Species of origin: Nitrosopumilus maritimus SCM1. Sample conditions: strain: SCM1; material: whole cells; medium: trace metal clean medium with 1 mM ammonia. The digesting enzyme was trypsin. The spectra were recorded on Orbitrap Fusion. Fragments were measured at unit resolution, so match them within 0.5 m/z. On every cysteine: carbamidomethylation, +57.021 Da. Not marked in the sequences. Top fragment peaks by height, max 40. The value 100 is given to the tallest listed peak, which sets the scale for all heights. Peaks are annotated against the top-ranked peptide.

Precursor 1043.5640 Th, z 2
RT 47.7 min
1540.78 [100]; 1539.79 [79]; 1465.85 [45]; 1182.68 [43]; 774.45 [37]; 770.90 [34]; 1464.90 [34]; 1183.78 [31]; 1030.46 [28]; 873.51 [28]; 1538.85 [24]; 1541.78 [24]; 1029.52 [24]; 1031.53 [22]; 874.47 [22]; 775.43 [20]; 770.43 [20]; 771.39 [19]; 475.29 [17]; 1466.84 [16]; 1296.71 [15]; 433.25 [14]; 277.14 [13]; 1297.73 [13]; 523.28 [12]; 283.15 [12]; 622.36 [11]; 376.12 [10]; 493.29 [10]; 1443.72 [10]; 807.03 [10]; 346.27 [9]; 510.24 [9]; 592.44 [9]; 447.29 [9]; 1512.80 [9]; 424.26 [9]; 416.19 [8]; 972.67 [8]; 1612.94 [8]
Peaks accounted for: 346.27: b3, 447.29: a4, 475.29: b4, 622.36: b5, 774.45: y6, 775.43: y6+i, 873.51: y7, 972.67: y8, 1182.68: y10, 1183.78: y10+i, 1296.71: y11, 1297.73: y11+i, 1464.90: y13
Top candidate: VVFEFPANPLVVPQTCLR - good
PTMs: only the fixed ones
Chemical formula: C97H152N24O25S
Intensity explained: 32%
Backbone bonds with an ion: 8 of 17
Measured neutral mass: 2085.113 Da